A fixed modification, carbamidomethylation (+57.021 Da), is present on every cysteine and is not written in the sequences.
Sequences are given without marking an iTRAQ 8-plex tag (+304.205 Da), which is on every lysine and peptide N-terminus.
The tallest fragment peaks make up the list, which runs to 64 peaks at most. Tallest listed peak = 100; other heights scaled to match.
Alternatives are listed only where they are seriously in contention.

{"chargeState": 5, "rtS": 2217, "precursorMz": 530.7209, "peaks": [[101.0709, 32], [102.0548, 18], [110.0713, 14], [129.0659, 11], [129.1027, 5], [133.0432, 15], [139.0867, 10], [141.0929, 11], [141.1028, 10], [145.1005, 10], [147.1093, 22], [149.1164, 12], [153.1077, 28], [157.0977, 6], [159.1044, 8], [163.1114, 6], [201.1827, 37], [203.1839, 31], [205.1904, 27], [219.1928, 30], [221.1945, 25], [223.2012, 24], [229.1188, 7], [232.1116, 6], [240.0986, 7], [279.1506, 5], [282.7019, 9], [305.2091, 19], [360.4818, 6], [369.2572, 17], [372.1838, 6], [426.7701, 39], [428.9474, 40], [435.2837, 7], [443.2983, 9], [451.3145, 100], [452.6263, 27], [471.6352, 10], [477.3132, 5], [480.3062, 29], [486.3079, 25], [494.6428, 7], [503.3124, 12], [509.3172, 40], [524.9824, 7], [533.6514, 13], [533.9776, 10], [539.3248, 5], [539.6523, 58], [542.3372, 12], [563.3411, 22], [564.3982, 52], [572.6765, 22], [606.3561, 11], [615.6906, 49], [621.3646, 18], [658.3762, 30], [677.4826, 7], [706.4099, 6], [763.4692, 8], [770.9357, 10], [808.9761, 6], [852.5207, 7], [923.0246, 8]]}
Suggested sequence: KDKATCVEQILK (confidence 90%)
Calculated mass: 2648.5970 Da
Measured neutral mass: 2648.568 Da
Order not shown by the fragments: none
Matched peaks: {"451.3145": "y1", "564.3982": "y2", "282.7019": "y2 2+", "677.4826": "y3", "369.2572": "b1 2+", "426.7701": "b2 2+", "428.9474": "b3 3+", "452.6263": "b4 3+", "486.3079": "b5 3+", "808.9761": "b6 2+", "539.6523": "b6 3+", "572.6765": "b7 3+", "923.0246": "b8 2+", "615.6906": "b8 3+", "658.3762": "b9 3+", "229.1188": "internal VE", "101.0709": "Q immonium", "102.0548": "E immonium", "133.0432": "C(cam) immonium", "305.2091": "whole tag"}

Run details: Source organism: Capra hircus. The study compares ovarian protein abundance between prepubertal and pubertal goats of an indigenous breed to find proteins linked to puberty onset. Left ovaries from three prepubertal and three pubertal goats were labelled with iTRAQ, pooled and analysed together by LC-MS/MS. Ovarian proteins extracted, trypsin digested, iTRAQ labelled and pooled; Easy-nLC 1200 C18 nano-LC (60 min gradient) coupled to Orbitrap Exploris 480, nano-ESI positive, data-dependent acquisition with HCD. Experimental condition: strain: Anhui white goat; material: ovary; itraq mix: prepubertal and pubertal ovaries. The sample was digested using trypsin.